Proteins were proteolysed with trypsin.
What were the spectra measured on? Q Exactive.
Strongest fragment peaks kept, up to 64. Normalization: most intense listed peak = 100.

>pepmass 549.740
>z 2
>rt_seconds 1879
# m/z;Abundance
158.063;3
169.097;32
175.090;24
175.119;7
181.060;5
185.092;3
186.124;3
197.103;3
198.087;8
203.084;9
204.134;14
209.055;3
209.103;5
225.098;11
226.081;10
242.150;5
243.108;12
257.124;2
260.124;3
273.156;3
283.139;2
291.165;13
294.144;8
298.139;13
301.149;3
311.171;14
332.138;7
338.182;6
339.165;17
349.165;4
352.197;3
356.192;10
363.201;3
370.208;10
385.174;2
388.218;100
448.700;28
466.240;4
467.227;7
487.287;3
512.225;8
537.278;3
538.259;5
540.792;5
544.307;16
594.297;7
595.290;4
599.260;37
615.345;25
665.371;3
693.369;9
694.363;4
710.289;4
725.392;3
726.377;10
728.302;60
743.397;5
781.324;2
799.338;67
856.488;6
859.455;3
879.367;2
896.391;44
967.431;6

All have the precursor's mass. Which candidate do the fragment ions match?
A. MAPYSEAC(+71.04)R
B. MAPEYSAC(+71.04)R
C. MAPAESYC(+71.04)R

Selected: C, MAPAESYC(+71.04)R. Matched fragment ions of the b and y series: 7 for A, 7 for B and 10 for C.

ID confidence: strong
Fragment assignments: 799.338 is y6, 728.302 is y5, 896.391 is y7, 599.260 is y4, 169.097 is AP internal, 448.700 is y7++, 175.090 is a2, 298.139 is PAE internal, 203.084 is b2, 512.225 is y3, 175.119 is y1, 332.138 is y2-NH3, 967.431 is y8, 710.289 is y5-H2O, 349.165 is y2, 879.367 is y7-NH3, 781.324 is y6-H2O, 385.174 is PAES internal